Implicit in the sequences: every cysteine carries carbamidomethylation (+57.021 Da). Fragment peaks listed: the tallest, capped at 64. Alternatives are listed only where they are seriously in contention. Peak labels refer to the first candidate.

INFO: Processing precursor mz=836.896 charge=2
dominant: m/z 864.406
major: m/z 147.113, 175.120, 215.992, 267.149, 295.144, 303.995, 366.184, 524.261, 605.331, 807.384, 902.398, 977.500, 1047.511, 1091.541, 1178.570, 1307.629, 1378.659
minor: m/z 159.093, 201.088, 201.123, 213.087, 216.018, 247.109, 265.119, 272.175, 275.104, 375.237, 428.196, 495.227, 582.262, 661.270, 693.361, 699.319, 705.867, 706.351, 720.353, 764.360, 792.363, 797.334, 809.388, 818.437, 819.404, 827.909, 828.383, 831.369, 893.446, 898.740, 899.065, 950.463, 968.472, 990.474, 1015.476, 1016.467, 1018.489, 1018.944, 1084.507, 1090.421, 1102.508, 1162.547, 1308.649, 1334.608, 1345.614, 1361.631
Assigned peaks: 175.12 -> y1 | 375.24 -> y3 | 605.33 -> y5 | 720.35 -> y6 | 807.38 -> y7 | 864.41 -> y8 | 977.50 -> y9 | 1091.54 -> y10 | 1178.57 -> y11 | 1307.63 -> y12 | 1378.66 -> y13 | 295.14 -> b2 | 366.18 -> b3 | 495.23 -> b4 | 582.26 -> b5 | 809.39 -> b7 | 1361.63 -> y13-NH3 | 792.36 -> b7-NH3 | 267.15 -> a2 | 827.91 -> precursor-H2O++ | 828.38 -> precursor-NH3++ | 201.09 -> internal-AE | 201.12 -> internal-SI
Proposed sequence: FFAESNLGSDTESIR (confidence 99%)
Modifications: none; Formula: C72H109N19O27; Intensity explained: 52%; Backbone bonds with an ion: 11 of 14; Observed mass: 1671.777 Da; Order taken from the database: T11-E12, S13-I14

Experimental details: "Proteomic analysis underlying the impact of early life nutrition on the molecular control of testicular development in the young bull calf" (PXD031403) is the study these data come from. The sample under study is from Bos taurus. Testis tissue homogenized, digested with PreOmics iST kit; label-free DDA on Q Exactive HF-X with M-Class UPLC, C18 column, 85 min gradient. Sample details: material: testes parenchyma. Proteins were cut into peptides with trypsin. The experiment used HCD for fragmentation.